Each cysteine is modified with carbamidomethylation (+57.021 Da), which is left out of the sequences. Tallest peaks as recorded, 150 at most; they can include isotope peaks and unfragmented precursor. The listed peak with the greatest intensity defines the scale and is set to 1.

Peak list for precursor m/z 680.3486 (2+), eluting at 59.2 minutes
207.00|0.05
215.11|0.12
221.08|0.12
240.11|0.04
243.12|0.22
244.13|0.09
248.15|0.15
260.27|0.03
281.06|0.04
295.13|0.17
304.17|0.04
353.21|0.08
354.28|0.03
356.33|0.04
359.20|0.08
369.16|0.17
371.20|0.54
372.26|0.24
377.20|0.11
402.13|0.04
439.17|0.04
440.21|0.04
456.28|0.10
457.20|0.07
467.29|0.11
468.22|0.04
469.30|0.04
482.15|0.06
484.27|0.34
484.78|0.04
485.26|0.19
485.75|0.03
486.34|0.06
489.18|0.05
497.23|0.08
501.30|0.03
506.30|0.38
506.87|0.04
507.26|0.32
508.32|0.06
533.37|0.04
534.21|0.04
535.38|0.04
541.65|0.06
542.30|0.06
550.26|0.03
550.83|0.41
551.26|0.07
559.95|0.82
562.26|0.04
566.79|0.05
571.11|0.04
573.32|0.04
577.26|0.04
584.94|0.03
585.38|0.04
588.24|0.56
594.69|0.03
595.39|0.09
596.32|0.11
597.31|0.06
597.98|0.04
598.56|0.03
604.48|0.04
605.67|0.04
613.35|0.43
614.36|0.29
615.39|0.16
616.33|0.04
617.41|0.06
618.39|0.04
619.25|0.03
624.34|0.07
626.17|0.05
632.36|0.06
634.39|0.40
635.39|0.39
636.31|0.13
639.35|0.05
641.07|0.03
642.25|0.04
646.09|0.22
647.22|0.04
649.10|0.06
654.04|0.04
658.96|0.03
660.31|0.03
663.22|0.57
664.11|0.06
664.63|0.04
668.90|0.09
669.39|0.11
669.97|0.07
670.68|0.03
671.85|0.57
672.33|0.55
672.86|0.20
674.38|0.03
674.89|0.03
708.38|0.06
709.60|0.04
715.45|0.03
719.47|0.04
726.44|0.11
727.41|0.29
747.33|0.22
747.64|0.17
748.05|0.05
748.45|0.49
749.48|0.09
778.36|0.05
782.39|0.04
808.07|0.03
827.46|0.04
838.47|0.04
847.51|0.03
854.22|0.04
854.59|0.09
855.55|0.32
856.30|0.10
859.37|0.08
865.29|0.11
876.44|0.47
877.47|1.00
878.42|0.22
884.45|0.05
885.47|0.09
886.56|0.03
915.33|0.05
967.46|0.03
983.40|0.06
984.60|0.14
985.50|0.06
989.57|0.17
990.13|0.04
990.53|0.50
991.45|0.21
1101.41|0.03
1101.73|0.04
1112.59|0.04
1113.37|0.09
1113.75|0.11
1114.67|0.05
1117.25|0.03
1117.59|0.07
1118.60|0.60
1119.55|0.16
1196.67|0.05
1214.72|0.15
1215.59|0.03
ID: LEQIELQEETK (confidence 99%)
Modified residues: none
Elemental formula: C58H98N14O23
Theoretical neutral mass: 1358.6929 Da
Precursor error: -7.6 ppm
Intensity explained: 30%
Protein match: SAM domain-containing protein (AB1Y20_010210, A0AB34K6Q6)
Position in protein: 127-137
Species: Prymnesium parvum
Stretches of unproven order: L1-E2, T10-K11
Fragment annotation: parent-18(2+) at 671.85; parent-17(2+) at 672.33; b3 at 371.20; y7 at 876.44; b5 at 613.35; y5 at 634.39; y4 at 506.30; b4 at 484.27; y6 at 747.33; b2 at 243.12; y8 at 989.57; y2 at 248.15; a2 at 215.11; b6 at 726.44; b5-17 at 596.32; b4-17 at 467.29; y3 at 377.20; a4 at 456.28; b7 at 854.59; b5-18 at 595.39; b3-18 at 353.21; y3-18 at 359.20; y7-17 at 859.37; y9 at 1117.59; b6-18 at 708.38; b10-17 at 1196.67; y4-17 at 489.18; b9 at 1112.59; b4-17+i at 468.22

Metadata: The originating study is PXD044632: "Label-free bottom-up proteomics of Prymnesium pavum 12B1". Species of origin: Prymnesium parvum. Conditions of this sample: strain: 12B1; material: lyophilized cell pellet; extract: tryptic peptides (urea/SDS lysate). Proteins were cut into peptides with trypsin. Acquisition details: instrument Orbitrap Fusion, fragmentation CID. Low-resolution MS/MS; allow 0.5 m/z on fragment masses.